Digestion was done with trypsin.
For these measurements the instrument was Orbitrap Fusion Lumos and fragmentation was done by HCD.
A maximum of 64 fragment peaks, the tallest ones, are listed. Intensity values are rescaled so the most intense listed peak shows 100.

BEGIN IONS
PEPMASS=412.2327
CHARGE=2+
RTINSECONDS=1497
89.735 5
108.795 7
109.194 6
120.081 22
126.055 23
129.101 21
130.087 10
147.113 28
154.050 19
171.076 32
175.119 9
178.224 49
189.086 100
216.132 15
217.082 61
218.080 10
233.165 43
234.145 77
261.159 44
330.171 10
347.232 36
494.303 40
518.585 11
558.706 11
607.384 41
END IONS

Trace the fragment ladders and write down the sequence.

At charge 2+, a precursor m/z of 412.2327 gives a neutral mass of 822.451 Da.

y ladder (C-terminus first), start = water + proton (19.018):
y1 147.113: +128.095 = K
y2 234.145: +87.032 = S
y3 347.232: +113.087 = L/I
y4 494.303: +147.071 = F
y5 607.384: +113.081 = L/I
Delta (MH+ - last y): 216.07 = possibly C + L/I, or D + T, or E + S

b series (read from the N-terminus; start 1.007, a proton):
b2 217.082: +216.075 = possibly C + L/I, or D + T, or E + S
b3 330.171: +113.089 = L/I

Sequence with mass gaps: [gap 216.075]LFLSK. Each L may be isoleucine.

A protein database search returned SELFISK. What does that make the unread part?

Gap 216.075 -> SE (216.075)
The peptide's calculated mass is 822.449 Da.

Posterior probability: 0.99
Peak assignments: 147.113 = y1 | 234.145 = y2 | 347.232 = y3 | 494.303 = y4 | 607.384 = y5 | 217.082 = b2 | 330.171 = b3 | 129.101 = y1-H2O | 130.087 = y1-NH3 | 216.132 = y2-H2O | 189.086 = a2 | 233.165 = int(LF-CO) | 261.159 = int(LF) | 120.081 = imm F